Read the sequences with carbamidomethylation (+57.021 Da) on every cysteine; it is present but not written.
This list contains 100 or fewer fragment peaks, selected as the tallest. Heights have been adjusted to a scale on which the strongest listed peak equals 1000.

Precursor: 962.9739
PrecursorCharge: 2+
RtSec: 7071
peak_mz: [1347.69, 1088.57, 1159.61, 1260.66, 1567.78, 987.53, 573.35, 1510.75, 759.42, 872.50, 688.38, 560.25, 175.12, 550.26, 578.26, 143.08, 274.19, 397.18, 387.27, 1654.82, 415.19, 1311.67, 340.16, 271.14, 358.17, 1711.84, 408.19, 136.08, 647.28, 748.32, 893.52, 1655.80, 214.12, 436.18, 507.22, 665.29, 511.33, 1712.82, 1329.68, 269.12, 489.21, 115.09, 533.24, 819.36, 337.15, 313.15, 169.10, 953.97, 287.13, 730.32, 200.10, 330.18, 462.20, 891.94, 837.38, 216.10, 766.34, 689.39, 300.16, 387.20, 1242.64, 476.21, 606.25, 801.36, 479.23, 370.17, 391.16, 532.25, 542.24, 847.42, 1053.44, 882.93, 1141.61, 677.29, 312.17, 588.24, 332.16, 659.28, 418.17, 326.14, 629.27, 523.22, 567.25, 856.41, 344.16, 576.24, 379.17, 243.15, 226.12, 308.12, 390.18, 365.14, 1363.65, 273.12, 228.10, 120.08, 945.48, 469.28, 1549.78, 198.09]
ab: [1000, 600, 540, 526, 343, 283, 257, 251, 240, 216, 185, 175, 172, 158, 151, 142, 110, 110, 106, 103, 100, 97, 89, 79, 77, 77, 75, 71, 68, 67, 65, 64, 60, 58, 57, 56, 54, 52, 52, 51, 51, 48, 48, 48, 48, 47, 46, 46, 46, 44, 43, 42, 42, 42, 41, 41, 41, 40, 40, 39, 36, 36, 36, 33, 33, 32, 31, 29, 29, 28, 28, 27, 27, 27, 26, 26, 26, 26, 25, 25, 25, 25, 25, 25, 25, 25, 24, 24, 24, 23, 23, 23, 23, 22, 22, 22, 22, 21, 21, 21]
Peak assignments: 115.09 (a2), 136.08 (imm(Y)), 143.08 (b2), 175.12 (y1), 198.09 (int AGS-H2O), 200.10 (int AAG), 214.12 (b3), 216.10 (int AGS), 243.15 (a4), 271.14 (b4), 273.12 (int AGSG), 274.19 (y2), 287.13 (int AAGS), 300.16 (int DLA), 308.12 (int SGY), 330.18 (a5), 340.16 (b5-H2O), 358.17 (b5), 365.14 (int GSGY), 387.27 (y3), 397.18 (b6-H2O), 415.19 (b6), 550.26 (a7), 560.25 (b7-H2O), 573.35 (y4), 578.26 (b7), 647.28 (b8-H2O), 665.29 (b8), 688.38 (y5), 748.32 (b9-H2O), 759.42 (y6), 766.34 (b9), 819.36 (b10-H2O), 837.38 (b10), 847.42 (y16-H2O^2), 856.41 (y16^2), 872.50 (y7), 882.93 (y17-H2O^2), 891.94 (y17^2), 953.97 (prec-H2O^2), 987.53 (y8), 1053.44 (b12), 1088.57 (y9), 1141.61 (y10-H2O), 1159.61 (y10), 1242.64 (y11-H2O), 1260.66 (y11), 1329.68 (y12-H2O), 1347.69 (y12), 1510.75 (y13), 1549.78 (y14-H2O), 1567.78 (y14), 1654.82 (y15), 1711.84 (y16)
Top candidate: AAAGSGYSTATDLADWLVR
Assignment confidence: near certain
Next best: none
Modified residues: none
Formula: C84H129N23O29
Calculated mass: 1923.9327 Da
Error: +0.3 ppm
Intensity explained: 81%
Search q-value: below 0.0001
Neutral mass: 1923.933 Da
Residues whose order the peaks leave open: none

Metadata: Digest: trypsin. The fragmentation method was HCD, and the measurements were made on Orbitrap Exploris 480.